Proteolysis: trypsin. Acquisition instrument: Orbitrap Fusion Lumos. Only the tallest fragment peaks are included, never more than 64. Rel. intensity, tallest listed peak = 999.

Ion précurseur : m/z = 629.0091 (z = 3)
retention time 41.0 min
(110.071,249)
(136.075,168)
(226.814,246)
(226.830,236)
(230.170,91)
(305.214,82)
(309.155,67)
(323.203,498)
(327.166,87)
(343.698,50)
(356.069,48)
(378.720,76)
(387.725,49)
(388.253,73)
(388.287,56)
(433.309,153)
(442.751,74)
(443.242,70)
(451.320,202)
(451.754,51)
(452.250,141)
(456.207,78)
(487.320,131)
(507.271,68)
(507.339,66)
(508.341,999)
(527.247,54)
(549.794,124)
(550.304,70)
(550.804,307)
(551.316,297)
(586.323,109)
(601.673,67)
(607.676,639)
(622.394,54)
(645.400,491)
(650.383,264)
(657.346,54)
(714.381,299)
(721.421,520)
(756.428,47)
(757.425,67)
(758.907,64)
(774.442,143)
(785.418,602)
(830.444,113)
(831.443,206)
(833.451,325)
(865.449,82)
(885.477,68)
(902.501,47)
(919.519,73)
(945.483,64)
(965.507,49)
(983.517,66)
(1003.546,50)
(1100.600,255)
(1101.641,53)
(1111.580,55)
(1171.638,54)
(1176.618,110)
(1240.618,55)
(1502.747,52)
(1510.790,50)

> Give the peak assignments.
451.320: y1 +K[TMTpro]
508.341: y2 +G
645.400: y3 +H
323.203: y3^2+
774.442: y4 +E
387.725: y4^2+
902.501: y5 +Q
451.754: y5^2+
1003.546: y6 +T
1100.600: y7 +P
550.804: y7^2+
1171.638: y8 +A
586.323: y8^2+
452.250: b1 +[TMTpro]-M[Oxidation]
551.316: b2 +V
714.381: b3 +Y
785.418: b4 +A
983.517: b6 +PT
1111.580: b7 +Q
1240.618: b8 +E
433.309: y1-H2O
756.428: y4-H2O
378.720: y4-H2O^2+
885.477: y5-NH3
442.751: y5-H2O^2+
443.242: y5-NH3^2+
487.320: b2-CH4SO
650.383: b3-CH4SO
721.421: b4-CH4SO
919.519: b6-CH4SO
965.507: b6-H2O
1176.618: b8-CH4SO
757.425: a4
607.676: p-CH4SO^3+
309.155: int. PTQ-H2O
327.166: int. PTQ
456.207: int. PTQE
110.071: imm. H
136.075: imm. Y
305.214: intact tag

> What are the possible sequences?
- [TMTpro]-M[Oxidation]VYAPTQEHGK[TMTpro] | confident